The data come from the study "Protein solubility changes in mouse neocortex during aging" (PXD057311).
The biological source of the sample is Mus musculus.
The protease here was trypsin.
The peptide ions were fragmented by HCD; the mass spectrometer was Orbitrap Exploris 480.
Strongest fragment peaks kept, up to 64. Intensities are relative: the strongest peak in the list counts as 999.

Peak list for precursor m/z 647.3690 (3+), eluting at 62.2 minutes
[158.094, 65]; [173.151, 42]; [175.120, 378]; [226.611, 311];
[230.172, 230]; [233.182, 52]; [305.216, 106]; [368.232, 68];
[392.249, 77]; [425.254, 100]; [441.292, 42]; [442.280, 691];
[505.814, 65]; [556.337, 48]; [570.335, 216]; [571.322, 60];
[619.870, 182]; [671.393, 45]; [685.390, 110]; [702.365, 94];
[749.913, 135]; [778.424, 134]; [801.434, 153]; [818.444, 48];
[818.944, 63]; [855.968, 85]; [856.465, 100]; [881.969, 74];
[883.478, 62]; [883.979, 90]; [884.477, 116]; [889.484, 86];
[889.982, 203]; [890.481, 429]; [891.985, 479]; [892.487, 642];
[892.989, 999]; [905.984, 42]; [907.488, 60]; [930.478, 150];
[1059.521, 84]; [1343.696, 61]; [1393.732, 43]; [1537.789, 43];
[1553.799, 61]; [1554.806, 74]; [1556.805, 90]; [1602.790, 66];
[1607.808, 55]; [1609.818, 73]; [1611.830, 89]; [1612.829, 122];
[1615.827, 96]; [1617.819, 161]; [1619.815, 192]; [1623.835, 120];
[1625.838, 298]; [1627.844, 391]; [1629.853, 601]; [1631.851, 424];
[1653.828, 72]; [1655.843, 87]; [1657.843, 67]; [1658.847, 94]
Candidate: (+304.21)-SGK(+304.21)EEVMEGPLR - near certain
Elemental formula: C71[13C]14H144N18[15N]4O26S; Precursor error: +8.1 ppm; Intensity explained: 29%; From protein: Intercellular adhesion molecule 5 (Icam5, Q60625); Taxon: Mus musculus; Precursor neutral mass: 1939.085 Da; Stretches of unproven order: G2-K3, P10-L11
Fragment annotation: 175.120 (y1) | 442.280 (y4) | 571.322 (y5) | 702.365 (y6) | 801.434 (y7) | 930.478 (y8) | 1059.521 (y9) | 392.249 (b1) | 441.292 (b3++) | 505.814 (b4++) | 570.335 (b5++) | 619.870 (b6++) | 685.390 (b7++) | 749.913 (b8++) | 778.424 (b9++) | 158.094 (y1-NH3) | 368.232 (y3-NH3) | 425.254 (y4-NH3) | 818.444 (b10-NH3++) | 305.216 (cleaved tag) | 818.944 (b10-NH3++ iso1)